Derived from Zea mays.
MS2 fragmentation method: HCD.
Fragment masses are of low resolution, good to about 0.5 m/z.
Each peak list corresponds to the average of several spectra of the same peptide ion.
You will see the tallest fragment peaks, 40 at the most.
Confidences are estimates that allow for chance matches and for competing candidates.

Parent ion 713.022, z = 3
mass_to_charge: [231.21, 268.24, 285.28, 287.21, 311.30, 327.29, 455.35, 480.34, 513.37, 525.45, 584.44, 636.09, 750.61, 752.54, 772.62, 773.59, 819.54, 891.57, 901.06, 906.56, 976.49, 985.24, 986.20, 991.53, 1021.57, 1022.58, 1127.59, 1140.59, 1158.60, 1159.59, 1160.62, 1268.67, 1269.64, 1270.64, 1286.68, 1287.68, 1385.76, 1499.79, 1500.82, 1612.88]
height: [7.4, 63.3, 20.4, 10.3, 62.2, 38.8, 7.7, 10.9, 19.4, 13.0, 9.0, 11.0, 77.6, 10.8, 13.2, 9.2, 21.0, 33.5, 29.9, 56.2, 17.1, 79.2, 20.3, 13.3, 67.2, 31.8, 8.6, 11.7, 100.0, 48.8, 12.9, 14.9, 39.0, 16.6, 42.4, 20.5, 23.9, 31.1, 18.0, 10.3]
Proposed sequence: APAVWLNVQHDSFYSQFK
Match confidence: secure, 99%
Elemental formula: C101H141N25O27 | Monoisotopic mass: 2136.0429 Da | Cleavages seen: 9 of 17 | Order not fixed by the main ion series: A1-P2, A3-W5, F13-K18
Peaks accounted for: 819.54 (y6), 906.56 (y7 +S), 1021.57 (y8 +D), 1158.60 (y9 +H), 1286.68 (y10 +Q), 1385.76 (y11 +V), 1499.79 (y12 +N), 750.61 (y12²⁺), 1612.88 (y13 +L), 985.24 (y16²⁺ +AVW), 525.45 (b5), 752.54 (b7 +LN), 1140.59 (y9-H2O), 1268.67 (y10-H2O), 1269.64 (y10-NH3), 311.30 (a4), 1022.58 (y8+i), 1159.59 (y9+i), 1270.64 (y10-NH3+i), 1287.68 (y10+i), 1500.82 (y12+i)